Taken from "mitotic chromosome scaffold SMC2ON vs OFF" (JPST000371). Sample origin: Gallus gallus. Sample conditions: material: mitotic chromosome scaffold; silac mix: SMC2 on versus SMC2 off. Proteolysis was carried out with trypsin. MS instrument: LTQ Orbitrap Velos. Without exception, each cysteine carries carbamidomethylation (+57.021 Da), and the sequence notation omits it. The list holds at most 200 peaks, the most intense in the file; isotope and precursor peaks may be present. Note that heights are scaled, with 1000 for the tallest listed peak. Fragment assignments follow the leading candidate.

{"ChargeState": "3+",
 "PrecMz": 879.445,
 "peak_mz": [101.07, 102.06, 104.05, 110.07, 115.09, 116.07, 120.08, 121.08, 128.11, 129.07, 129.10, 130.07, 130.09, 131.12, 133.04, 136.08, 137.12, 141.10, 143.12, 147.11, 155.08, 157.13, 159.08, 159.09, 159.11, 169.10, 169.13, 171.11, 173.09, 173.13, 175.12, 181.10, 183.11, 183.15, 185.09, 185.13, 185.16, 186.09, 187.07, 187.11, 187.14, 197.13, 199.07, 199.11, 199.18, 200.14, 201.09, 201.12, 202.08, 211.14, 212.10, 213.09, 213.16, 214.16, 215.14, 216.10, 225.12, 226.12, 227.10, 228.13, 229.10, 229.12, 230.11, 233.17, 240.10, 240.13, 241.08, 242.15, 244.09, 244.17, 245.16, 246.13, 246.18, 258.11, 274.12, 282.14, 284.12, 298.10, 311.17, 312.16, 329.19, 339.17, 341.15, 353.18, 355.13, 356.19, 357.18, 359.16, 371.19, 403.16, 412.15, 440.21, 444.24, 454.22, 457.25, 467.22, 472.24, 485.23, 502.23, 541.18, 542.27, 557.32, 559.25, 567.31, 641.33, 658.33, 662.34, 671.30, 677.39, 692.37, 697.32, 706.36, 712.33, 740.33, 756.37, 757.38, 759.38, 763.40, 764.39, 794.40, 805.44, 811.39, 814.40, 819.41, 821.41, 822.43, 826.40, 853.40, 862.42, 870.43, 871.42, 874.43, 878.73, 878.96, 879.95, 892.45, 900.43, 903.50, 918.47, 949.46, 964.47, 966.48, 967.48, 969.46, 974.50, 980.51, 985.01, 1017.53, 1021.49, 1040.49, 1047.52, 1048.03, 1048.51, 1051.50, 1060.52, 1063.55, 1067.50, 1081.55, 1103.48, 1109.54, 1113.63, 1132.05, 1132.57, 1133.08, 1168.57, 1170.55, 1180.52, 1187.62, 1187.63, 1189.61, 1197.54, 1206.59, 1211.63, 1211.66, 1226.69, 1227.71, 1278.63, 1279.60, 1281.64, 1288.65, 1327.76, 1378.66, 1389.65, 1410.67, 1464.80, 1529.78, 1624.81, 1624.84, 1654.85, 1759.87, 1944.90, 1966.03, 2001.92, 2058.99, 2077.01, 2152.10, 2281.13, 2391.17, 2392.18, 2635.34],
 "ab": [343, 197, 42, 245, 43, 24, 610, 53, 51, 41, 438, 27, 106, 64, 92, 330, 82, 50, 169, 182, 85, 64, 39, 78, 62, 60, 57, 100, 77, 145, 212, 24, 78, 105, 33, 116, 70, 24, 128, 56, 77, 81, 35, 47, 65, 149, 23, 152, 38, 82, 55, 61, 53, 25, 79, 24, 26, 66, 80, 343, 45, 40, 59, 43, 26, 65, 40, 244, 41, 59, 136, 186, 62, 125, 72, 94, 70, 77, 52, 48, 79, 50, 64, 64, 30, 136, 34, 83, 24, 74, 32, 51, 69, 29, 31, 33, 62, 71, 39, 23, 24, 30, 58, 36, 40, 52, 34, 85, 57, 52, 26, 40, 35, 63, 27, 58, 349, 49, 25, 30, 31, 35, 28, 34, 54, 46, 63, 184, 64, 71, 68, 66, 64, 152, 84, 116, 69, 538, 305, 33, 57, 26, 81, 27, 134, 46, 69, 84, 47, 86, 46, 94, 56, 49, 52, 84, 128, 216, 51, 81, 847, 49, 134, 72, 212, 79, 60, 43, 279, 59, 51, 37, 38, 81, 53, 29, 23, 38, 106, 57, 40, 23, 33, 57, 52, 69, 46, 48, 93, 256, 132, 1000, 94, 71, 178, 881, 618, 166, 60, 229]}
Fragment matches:
ion	m/z
y1 +K	147.11
y2 +V	246.18
y3²⁺ +V	173.13
y6 +GFQ	677.39
y8 +PE	903.50
y10 +PL	1113.63
y10²⁺	557.32
y12 +TL	1327.76
y17	1966.03
y18²⁺ +E	1048.03
y19 +G	2152.10
y20 +E	2281.13
b3 +GGL	228.13
b4 +Q	356.19
b5 +E	485.23
b7 +GE	671.30
b22	2391.17
y1-H2O	129.10
y1-NH3	130.09
y20-NH3²⁺	1132.57
y23-NH3²⁺	1281.64
b4-NH3	339.17
b5-H2O	467.22
a3	200.14
a5	457.25
int GL-CO	143.12
int EG-CO	159.08
int GL	171.11
int LP-CO	183.15
int EG	187.07
int TL-CO	187.14
int TL-H2O	197.13
int EP-CO	199.11
int LP	211.14
int LQ-CO	214.16
int TL	215.14
int EP	227.10
int PM	229.10
int QE-CO	230.11
int QE-H2O	240.10
int LQ	242.15
int IC-CO	246.13
int QE	258.11
int IC	274.12
int GEP	284.12
int LQE-H2O	353.18
int LQE	371.19
int PEGFQ	559.25
int PLPEGF	641.33
immonium Q	101.07
immonium E	102.06
immonium M	104.05
immonium H	110.07
immonium F	120.08
immonium C(cam)	133.04
immonium F iso1	121.08
b22 iso1	2392.18
Peptide matches: {"GGLQEGEPMICHTLPLPEGFQVVK": "90%"}
Modifications: only the fixed ones
Formula: C117H186N30O35S2
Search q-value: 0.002
Species: Gallus gallus